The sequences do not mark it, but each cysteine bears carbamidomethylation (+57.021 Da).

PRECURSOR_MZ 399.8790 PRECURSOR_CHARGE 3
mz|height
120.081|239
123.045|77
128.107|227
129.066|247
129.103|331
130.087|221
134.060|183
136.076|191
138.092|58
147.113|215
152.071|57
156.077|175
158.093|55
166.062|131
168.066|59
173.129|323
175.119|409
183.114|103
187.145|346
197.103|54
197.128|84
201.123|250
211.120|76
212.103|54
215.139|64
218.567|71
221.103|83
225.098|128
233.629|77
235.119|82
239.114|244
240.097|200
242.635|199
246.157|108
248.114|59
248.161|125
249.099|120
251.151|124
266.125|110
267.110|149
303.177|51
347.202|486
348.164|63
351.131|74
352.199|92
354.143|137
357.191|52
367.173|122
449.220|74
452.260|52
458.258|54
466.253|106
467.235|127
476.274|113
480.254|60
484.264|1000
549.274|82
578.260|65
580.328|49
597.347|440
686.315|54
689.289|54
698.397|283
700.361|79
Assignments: y1 = 147.113 | y2 = 248.161 | y4 = 476.274 | y6 = 700.361 | y1-H2O = 129.103 | y1-NH3 = 130.087 | y4-H2O = 458.258 | b2-H2O = 239.114 | b2-NH3 = 240.097 | b3-H2O = 367.173 | b4-H2O = 480.254 | a3 = 357.191
Shortlist:
  QQQLSHEVTK | 90%
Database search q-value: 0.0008
Neutral mass: 1196.615 Da
Residues the ladder does not order: Q1-L4, S5-H6, E7-V8

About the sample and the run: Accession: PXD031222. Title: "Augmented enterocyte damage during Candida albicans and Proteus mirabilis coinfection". Species in the dataset: Candida albicans and Proteus mirabilis HI4320. The peptides come from proteins digested with trypsin. MS/MS acquired on Q Exactive HF.